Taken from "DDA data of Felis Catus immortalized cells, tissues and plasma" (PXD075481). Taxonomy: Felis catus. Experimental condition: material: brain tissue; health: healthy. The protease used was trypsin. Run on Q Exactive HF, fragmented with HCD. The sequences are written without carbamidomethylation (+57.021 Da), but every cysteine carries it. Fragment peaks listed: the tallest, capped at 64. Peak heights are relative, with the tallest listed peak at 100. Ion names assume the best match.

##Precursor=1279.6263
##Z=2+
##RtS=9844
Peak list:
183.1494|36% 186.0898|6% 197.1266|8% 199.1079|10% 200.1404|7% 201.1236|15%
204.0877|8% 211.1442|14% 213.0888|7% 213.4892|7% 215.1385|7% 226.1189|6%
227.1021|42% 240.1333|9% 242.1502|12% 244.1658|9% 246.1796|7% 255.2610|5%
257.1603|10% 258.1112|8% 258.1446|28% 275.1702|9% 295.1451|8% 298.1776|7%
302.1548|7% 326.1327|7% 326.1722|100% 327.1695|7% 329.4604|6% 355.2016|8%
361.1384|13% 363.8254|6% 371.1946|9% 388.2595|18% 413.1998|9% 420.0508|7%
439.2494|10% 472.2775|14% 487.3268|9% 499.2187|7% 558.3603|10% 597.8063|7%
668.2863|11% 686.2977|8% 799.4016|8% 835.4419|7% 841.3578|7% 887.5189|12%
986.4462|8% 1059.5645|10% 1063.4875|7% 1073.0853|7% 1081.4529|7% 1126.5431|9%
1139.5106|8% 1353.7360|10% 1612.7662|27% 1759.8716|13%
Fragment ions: y2 (275.1702), y3 (388.2595), y4 (487.3268), y5 (558.3603), y8 (887.5189), y10 (1059.5645), y15 (1612.7662), y16 (1759.8716), b4 (361.1384), b7 (686.2977), y2-18 (257.1603), y2-17 (258.1446), b7-18 (668.2863), int. SPI (298.1776), int. PID (326.1722), int. DSPI (413.1998)
Peptide: ASDSPIDLFSGDFFGDLSEAVIQK
Assignment confidence: 90%
Could also be: none
PTMs: none
Chemical formula: C115H172N26O40
Monoisotopic mass: 2557.2224 Da
Matched intensity: 42%
Bonds covered: 10 of 23
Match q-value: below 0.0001
From protein: Guanine deaminase (GDA, A0ABI7ZYE6)
Protein's organism: Felis catus
Neutral mass: 2557.238 Da
Order not fixed by the main ion series: A1-S4, P5-D7, S10-F14, G15-D16, L17-E19, Q23-K24